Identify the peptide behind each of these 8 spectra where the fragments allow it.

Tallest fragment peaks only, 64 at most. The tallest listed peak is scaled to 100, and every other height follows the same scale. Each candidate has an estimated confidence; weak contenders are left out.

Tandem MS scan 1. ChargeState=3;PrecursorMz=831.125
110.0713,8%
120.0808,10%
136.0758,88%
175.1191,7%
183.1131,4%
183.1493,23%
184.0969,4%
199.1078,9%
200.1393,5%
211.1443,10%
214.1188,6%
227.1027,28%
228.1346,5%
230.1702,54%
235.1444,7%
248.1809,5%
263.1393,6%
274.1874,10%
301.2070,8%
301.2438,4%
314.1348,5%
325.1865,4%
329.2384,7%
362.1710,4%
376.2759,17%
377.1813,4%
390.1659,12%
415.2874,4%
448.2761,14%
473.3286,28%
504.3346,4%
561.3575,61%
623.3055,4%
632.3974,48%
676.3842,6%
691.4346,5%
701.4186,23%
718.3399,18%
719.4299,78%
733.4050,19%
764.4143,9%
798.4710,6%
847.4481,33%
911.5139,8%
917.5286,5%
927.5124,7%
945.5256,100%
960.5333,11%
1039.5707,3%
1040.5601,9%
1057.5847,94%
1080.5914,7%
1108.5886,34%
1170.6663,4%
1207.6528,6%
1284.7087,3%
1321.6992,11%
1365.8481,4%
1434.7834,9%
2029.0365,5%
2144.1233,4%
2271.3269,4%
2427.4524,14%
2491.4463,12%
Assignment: [TMT6plex]-AFLASPEYVNLPINGN[Deamidated]GK[TMT6plex]Q (90%)
Share of listed intensity explained: 83%
From protein: Glutathione S-transferase P (GSTP1, P09211)
Matched peaks: y2 = 504.3346, y4 = 676.3842, y5 = 733.4050, y6 = 847.4481, y7 = 960.5333, y8 = 1057.5847, y9 = 1170.6663, y10 = 1284.7087, b1 = 301.2070, b2 = 448.2761, b3 = 561.3575, b4 = 632.3974, b5 = 719.4299, b7 = 945.5256, b8 = 1108.5886, b9 = 1207.6528, b10 = 1321.6992, b11 = 1434.7834, y8-NH3 = 1040.5601, b5-H2O = 701.4186, b6-H2O = 798.4710, b7-H2O = 927.5124, a5 = 691.4346, a7 = 917.5286, a8 = 1080.5914, LP-CO internal = 183.1493, PE-CO internal = 199.1078, NL-CO internal = 200.1393, LP internal = 211.1443, VN internal = 214.1188, PE internal = 227.1027, NL internal = 228.1346, YV-CO internal = 235.1444, YV internal = 263.1393, SPE internal = 314.1348, NLP internal = 325.1865, YVN internal = 377.1813, PEY internal = 390.1659, GK[TMT6plex] internal = 415.2874, imm(F) = 120.0808, imm(Y) = 136.0758, whole tag = 230.1702

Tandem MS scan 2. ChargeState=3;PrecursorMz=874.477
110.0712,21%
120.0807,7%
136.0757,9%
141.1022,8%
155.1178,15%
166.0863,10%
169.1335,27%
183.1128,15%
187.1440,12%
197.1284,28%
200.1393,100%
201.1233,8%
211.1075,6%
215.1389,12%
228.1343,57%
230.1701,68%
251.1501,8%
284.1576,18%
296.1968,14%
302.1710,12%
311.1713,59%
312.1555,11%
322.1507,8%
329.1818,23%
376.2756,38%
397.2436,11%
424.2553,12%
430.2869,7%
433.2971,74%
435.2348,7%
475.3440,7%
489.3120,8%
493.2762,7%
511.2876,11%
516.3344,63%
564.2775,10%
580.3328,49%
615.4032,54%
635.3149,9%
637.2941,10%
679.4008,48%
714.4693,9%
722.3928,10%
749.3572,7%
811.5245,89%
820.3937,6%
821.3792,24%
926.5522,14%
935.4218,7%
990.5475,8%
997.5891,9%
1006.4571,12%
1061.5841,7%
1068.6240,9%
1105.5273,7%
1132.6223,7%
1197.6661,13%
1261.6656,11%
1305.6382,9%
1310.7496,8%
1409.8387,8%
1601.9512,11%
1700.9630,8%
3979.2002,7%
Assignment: NITLSLVANPSHLEAADPVVM[Oxidation]GK[TMT6plex] (90%)
Share of listed intensity explained: 82%
From protein: 2-oxoglutarate dehydrogenase complex component E1 (OGDH, Q02218)
Matched peaks: y1 = 376.2756, y2 = 433.2971, y3 = 580.3328, y4 = 679.4008, y7 = 990.5475, y8 = 1061.5841, y9 = 1132.6223, y10 = 1261.6656, b2 = 228.1343, b3 = 329.1818, y3-CH4SO = 516.3344, y4-CH4SO = 615.4032, y5-CH4SO = 714.4693, y6-CH4SO = 811.5245, y7-CH4SO = 926.5522, y8-CH4SO = 997.5891, y9-CH4SO = 1068.6240, y10-CH4SO = 1197.6661, y11-CH4SO = 1310.7496, b2-NH3 = 211.1075, b3-H2O = 311.1713, b3-NH3 = 312.1555, b4-H2O = 424.2553, b5-H2O = 511.2876, a2 = 200.1393, PV-CO internal = 169.1335, LS-H2O internal = 183.1128, IT-CO internal = 187.1440, PV internal = 197.1284, LS internal = 201.1233, IT internal = 215.1389, HL internal = 251.1501, PVV internal = 296.1968, TLS internal = 302.1710, PSH internal = 322.1507, PSHL internal = 435.2348, PSHLE internal = 564.2775, PSHLEA internal = 635.3149, imm(H) = 110.0712, whole tag = 230.1701

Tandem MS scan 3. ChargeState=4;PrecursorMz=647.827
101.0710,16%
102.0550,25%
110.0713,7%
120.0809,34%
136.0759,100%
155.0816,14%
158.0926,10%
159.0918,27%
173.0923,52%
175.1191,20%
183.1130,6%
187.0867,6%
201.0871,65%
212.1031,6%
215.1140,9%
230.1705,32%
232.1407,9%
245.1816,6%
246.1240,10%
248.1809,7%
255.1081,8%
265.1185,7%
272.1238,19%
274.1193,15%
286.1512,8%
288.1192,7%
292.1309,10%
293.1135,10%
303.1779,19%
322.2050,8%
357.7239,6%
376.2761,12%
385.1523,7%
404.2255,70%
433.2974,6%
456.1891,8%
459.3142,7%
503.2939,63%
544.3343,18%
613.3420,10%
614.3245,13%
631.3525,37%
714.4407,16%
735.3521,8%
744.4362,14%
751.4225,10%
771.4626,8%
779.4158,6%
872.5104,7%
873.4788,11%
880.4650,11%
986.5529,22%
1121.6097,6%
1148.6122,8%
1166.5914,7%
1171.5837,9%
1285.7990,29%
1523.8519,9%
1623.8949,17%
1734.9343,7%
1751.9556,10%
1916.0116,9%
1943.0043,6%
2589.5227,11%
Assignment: AEAESWYQTK[TMT6plex]YEELQVTAGR (99%)
Share of listed intensity explained: 70%
Matched peaks: y1 = 175.1191, y2 = 232.1407, y3 = 303.1779, y4 = 404.2255, y5 = 503.2939, y6 = 631.3525, y7 = 744.4362, y8 = 873.4788, y12 = 1623.8949, y13 = 1751.9556, b2 = 201.0871, b3 = 272.1238, y1-NH3 = 158.0926, y2-NH3 = 215.1140, y3-NH3 = 286.1512, y6-H2O = 613.3420, y6-NH3 = 614.3245, y13-NH3 = 1734.9343, a2 = 173.0923, SW-CO internal = 246.1240, YE-CO internal = 265.1185, SW internal = 274.1193, AES internal = 288.1192, YQ internal = 292.1309, YE internal = 293.1135, TK[TMT6plex] internal = 459.3142, TK[TMT6plex]YE internal = 751.4225, K[TMT6plex]YEE internal = 779.4158, imm(Q) = 101.0710, imm(E) = 102.0550, imm(Y) = 136.0759, imm(W) = 159.0918, whole tag = 230.1705

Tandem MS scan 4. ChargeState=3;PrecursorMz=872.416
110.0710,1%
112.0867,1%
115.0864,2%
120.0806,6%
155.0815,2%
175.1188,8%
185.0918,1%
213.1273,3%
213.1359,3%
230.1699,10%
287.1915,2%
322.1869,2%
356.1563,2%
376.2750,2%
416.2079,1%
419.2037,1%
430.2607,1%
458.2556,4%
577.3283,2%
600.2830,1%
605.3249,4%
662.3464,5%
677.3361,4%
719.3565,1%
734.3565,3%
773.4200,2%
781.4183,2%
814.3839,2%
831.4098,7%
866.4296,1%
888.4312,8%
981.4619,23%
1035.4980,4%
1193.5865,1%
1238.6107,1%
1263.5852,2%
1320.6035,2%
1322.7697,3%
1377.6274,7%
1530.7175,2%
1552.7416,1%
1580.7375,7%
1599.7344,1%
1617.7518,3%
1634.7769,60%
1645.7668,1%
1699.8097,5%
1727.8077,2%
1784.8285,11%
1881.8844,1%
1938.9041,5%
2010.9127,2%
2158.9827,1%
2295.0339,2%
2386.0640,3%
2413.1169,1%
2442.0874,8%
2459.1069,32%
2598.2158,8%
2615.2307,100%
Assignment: [TMT6plex]-GGNFGFGDSR[Methyl]GGGGNFGPGPGSNFR (90%)
Share of listed intensity explained: 80%
From protein: Heterogeneous nuclear ribonucleoproteins A2/B1 (HNRNPA2B1, P22626)
Matched peaks: y1 = 175.1188, y2 = 322.1869, y6 = 677.3361, y7 = 734.3565, y8 = 831.4098, y8++ = 416.2079, y9 = 888.4312, y10 = 1035.4980, y13 = 1263.5852, y14 = 1320.6035, y15 = 1377.6274, y17 = 1634.7769, y21 = 2010.9127, b1 = 287.1915, b3 = 458.2556, b4 = 605.3249, b5 = 662.3464, b7 = 866.4296, b8 = 981.4619, b10 = 1238.6107, b15 = 1580.7375, b16 = 1727.8077, b17 = 1784.8285, b18 = 1881.8844, b19 = 1938.9041, y3-NH3 = 419.2037, y8-NH3 = 814.3839, y16-NH3 = 1530.7175, y17-NH3 = 1617.7518, a3 = 430.2607, a4 = 577.3283, a15 = 1552.7416, a16 = 1699.8097, precursor = 2615.2307, GP internal = 155.0815, PGSN internal = 356.1563, imm(R-NH3) = 112.0867, imm(F) = 120.0806, whole tag = 230.1699

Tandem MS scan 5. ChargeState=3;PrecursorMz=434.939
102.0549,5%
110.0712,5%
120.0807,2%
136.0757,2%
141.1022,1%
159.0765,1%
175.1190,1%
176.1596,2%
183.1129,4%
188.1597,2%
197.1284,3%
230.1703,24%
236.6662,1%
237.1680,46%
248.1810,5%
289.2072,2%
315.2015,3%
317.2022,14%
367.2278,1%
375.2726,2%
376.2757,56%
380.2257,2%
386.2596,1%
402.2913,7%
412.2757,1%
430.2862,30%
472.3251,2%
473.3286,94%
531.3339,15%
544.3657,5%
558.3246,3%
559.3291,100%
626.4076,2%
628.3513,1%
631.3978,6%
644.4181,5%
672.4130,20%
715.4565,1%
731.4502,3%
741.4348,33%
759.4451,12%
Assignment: [TMT6plex]-SLEISAPK[TMT6plex] (99%)
Share of listed intensity explained: 91%
From protein: Neuroblast differentiation-associated protein AHNAK (AHNAK, Q09666)
Matched peaks: y1 = 376.2757, y2 = 473.3286, y2++ = 237.1680, y3 = 544.3657, y4 = 631.3978, b1 = 317.2022, b2 = 430.2862, b3 = 559.3291, b4 = 672.4130, b5 = 759.4451, b2-H2O = 412.2757, b5-H2O = 741.4348, a1 = 289.2072, a2 = 402.2913, a3 = 531.3339, a4 = 644.4181, a5 = 731.4502, SA internal = 159.0765, imm(E) = 102.0549, whole tag = 230.1703

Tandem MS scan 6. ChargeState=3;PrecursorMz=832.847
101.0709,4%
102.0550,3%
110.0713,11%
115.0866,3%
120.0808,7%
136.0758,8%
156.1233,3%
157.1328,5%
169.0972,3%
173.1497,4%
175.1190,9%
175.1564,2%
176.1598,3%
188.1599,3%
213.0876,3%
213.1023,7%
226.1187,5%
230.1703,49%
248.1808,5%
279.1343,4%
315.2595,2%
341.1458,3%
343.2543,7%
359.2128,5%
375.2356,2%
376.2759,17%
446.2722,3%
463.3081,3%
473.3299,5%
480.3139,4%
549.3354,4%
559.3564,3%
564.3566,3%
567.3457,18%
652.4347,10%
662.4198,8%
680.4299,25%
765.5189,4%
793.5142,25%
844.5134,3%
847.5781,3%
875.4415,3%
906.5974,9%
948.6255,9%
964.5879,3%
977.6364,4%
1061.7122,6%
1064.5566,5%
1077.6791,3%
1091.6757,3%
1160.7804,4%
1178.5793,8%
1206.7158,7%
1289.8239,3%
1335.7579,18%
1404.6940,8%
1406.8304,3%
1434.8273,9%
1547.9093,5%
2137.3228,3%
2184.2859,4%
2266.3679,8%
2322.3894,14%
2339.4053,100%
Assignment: [TMT6plex]-EFTK[TMT6plex]LEEVLTNK[TMT6plex]K[TMT6plex] isolated at M+1 (99%)
Share of listed intensity explained: 29%
From protein: Glutathione S-transferase omega-1 (GSTO1, P78417)
Matched peaks: y1 = 376.2759, y3 = 847.5781, y4 = 948.6255, y5 = 1061.7122, y6 = 1160.7804, y7 = 1289.8239, y12 = 2137.3228, b1 = 359.2128, b4 = 964.5879, b5 = 1077.6791, b6 = 1206.7158, b7 = 1335.7579, b8 = 1434.8273, b9 = 1547.9093, a8 = 1406.8304, imm(E) = 102.0550, imm(F) = 120.0808, whole tag = 230.1703

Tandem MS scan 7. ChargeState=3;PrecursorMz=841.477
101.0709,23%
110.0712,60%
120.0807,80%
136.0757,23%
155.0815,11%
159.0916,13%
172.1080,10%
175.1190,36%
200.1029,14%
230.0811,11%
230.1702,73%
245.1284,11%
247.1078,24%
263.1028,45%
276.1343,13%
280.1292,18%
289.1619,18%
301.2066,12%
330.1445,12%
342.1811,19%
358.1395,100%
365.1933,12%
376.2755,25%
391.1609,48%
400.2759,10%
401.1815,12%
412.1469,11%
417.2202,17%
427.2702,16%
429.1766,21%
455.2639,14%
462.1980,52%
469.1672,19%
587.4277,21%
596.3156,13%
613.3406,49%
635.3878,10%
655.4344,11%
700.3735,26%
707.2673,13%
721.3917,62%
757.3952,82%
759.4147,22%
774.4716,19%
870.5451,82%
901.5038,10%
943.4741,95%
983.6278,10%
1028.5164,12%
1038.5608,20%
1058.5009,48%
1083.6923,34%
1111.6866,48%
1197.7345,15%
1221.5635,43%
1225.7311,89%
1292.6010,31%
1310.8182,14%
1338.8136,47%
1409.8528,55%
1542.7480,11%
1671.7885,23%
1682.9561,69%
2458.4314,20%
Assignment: [TMT6plex]-K[TMT6plex]PADLQNLAPGTHPPFITF (90%)
Share of listed intensity explained: 37%
From protein: Chloride intracellular channel protein 4 (CLIC4, Q9Y696)
Matched peaks: y6 = 721.3917, b1 = 587.4277, b4 = 870.5451, b5 = 983.6278, b6 = 1111.6866, b7 = 1225.7311, b8 = 1338.8136, b9 = 1409.8528, a6 = 1083.6923, a7 = 1197.7345, a8 = 1310.8182, PPF internal = 342.1811, PPFI internal = 455.2639, imm(Q) = 101.0709, imm(H) = 110.0712, imm(F) = 120.0807, whole tag = 230.1702

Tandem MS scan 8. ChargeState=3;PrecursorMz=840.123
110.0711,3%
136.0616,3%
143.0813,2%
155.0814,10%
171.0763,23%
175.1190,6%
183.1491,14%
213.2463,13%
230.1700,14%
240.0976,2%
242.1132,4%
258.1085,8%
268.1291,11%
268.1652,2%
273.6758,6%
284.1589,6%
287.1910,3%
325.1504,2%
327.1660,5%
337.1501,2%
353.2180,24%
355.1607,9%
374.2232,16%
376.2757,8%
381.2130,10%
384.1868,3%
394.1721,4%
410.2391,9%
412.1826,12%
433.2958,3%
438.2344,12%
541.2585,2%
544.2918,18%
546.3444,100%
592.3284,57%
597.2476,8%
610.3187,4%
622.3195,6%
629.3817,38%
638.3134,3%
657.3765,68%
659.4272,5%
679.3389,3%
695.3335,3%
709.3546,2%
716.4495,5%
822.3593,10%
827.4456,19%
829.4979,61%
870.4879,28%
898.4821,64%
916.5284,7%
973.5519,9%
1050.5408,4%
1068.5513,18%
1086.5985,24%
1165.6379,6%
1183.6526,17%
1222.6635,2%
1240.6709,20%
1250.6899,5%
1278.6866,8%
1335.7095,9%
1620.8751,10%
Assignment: [TMT6plex]-GSP[Oxidation]GIP[Oxidation]GAP[Oxidation]GPIGPP[Oxidation]GSP[Oxidation]GLP[Oxidation]GK[TMT6plex] (75%)
Matched peaks: y1 = 376.2757, y2 = 433.2958, y3 = 546.3444, y3++ = 273.6758, y4 = 659.4272, y5 = 716.4495, y6 = 829.4979, y7 = 916.5284, y8 = 973.5519, y9 = 1086.5985, y10 = 1183.6526, y10++ = 592.3284, y11 = 1240.6709, y15 = 1620.8751, b1 = 287.1910, b2 = 374.2232, b4 = 544.2918, b5 = 657.3765, b7 = 827.4456, b8 = 898.4821, b10 = 1068.5513, b12 = 1278.6866, b13 = 1335.7095, y10-H2O = 1165.6379, y11-H2O = 1222.6635, b10-H2O = 1050.5408, a5 = 629.3817, a8 = 870.4879, a12 = 1250.6899, P[Oxidation]G-CO internal = 143.0813, GP internal = 155.0814, P[Oxidation]G internal = 171.0763, SP[Oxidation]G-H2O internal = 240.0976, P[Oxidation]GA internal = 242.1132, SP[Oxidation]G internal = 258.1085, P[Oxidation]GP internal = 268.1291, GPI internal = 268.1652, P[Oxidation]GI internal = 284.1589, GPP[Oxidation]G internal = 325.1504, P[Oxidation]GAP[Oxidation] internal = 355.1607, P[Oxidation]GPI internal = 381.2130, P[Oxidation]GAP[Oxidation]G internal = 412.1826, P[Oxidation]GPIG internal = 438.2344, P[Oxidation]GSP[Oxidation]GL internal = 541.2585, whole tag = 230.1700

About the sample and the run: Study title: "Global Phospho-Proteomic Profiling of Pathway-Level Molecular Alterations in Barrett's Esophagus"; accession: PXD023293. The biological source of the sample is Homo sapiens. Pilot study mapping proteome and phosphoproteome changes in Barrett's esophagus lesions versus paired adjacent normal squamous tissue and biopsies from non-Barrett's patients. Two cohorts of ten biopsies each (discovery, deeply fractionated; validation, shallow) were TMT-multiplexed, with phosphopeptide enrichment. The digest was prepared with trypsin. Acquired on Q Exactive HF-X. Note that fragments of known charge are reported as if singly charged.